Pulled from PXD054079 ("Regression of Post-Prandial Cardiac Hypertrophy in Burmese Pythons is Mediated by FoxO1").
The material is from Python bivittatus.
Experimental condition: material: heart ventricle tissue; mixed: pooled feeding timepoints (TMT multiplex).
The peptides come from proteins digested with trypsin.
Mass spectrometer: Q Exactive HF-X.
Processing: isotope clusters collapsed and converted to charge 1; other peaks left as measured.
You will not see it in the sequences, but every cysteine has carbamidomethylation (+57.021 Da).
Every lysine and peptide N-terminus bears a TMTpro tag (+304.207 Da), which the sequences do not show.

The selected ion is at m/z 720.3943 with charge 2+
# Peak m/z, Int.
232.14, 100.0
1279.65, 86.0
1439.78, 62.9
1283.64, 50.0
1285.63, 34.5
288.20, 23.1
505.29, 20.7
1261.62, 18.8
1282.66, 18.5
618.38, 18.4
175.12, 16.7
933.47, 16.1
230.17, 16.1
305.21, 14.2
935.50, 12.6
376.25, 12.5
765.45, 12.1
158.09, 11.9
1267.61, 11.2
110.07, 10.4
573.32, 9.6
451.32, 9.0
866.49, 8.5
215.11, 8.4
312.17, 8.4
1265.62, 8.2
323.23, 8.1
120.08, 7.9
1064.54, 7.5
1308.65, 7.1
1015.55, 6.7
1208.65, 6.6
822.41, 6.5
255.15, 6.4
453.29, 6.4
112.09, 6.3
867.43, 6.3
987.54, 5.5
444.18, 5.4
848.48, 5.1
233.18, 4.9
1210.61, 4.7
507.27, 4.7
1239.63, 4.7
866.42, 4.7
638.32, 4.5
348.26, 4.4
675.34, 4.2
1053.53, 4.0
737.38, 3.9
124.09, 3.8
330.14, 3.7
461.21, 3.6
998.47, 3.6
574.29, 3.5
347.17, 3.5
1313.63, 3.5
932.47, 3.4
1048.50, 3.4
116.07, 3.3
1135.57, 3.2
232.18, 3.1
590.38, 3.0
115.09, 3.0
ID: AEIFTLNDGR [0.99]
Modifications: only the fixed ones
Formula: C57[13C]7H103N15[15N]2O20
Precursor mass error: -0.0 ppm
Matched intensity: 46%
Bonds covered: 9 of 9
Protein: Vacuolar protein-sorting-associated protein 25 (VPS25, A0A9F2WFS6)
Protein positions: 161-170
Species: Python bivittatus
Order not fixed by the main ion series: none
Assigned peaks:
m/z 112.09: R-NH3 immonium
m/z 120.08: F immonium
m/z 158.09: y1-NH3
m/z 175.12: y1
m/z 215.11: y2-NH3
m/z 232.14: y2
m/z 305.21: tag ion
m/z 330.14: y3-NH3
m/z 347.17: y3
m/z 348.26: a1
m/z 376.25: b1
m/z 444.18: y4-NH3
m/z 461.21: y4
m/z 505.29: b2
m/z 574.29: y5
m/z 590.38: a3
m/z 618.38: b3
m/z 675.34: y6
m/z 765.45: b4
m/z 822.41: y7
m/z 848.48: b5-H2O
m/z 866.49: b5
m/z 935.50: y8
m/z 1064.54: y9
m/z 1208.65: b8
m/z 1439.78: p